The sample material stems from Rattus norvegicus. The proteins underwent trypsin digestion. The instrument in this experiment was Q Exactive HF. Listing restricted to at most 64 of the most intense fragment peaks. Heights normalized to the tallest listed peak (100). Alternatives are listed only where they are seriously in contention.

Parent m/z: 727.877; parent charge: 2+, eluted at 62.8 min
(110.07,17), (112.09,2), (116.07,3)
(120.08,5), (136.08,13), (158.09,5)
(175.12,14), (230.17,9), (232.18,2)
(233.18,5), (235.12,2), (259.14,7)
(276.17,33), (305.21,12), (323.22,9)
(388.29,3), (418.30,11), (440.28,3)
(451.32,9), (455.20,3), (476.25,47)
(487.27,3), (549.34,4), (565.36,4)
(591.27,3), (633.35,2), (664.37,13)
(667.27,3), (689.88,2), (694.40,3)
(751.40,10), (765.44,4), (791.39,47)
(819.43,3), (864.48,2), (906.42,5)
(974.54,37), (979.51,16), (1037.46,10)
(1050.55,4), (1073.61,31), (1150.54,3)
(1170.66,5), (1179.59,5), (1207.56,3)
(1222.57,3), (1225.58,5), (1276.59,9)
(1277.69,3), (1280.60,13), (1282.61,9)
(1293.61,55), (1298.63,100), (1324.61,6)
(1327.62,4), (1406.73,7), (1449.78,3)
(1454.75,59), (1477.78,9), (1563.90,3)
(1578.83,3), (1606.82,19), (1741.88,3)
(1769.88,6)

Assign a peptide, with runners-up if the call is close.
  [TMTpro]-LMDSLDAETR, probability 99%

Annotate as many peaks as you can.
112.09 (Imm-R-NH3), 158.09 (y1-NH3), 175.12 (y1), 259.14 (y2-NH3), 276.17 (y2), 305.21 (whole tag), 418.30 (b1), 476.25 (y4), 549.34 (b2), 591.27 (y5), 664.37 (b3), 751.40 (b4), 791.39 (y7), 864.48 (b5), 906.42 (y8), 979.51 (b6), 1037.46 (y9), 1050.55 (b7), 1179.59 (b8), 1454.75 (prec)

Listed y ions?
y1, y2, y4, y5, y7, y8 and y9.